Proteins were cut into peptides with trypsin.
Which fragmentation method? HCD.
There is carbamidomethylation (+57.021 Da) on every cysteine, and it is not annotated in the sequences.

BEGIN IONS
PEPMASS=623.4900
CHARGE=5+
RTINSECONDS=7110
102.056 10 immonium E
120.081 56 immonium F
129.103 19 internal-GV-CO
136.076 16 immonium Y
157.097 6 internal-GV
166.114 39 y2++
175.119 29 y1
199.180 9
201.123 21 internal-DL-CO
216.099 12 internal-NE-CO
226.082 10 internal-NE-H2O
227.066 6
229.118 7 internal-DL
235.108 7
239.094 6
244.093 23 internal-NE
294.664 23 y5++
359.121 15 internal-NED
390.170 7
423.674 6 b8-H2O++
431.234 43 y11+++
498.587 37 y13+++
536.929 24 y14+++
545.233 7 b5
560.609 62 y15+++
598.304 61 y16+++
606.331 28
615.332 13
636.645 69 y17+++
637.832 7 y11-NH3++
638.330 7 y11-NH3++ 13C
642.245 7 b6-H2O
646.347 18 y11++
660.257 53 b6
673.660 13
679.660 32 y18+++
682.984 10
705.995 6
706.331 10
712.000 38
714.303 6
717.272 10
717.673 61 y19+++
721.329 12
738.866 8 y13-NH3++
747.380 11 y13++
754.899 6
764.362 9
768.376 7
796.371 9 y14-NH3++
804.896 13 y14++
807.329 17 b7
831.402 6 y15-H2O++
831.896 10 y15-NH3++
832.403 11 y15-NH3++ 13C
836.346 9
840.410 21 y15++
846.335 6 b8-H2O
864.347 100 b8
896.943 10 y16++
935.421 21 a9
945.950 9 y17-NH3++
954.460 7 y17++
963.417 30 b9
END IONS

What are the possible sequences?
#1 GDRSEDFGVNEDLADSDARALYEAGERR - 0.99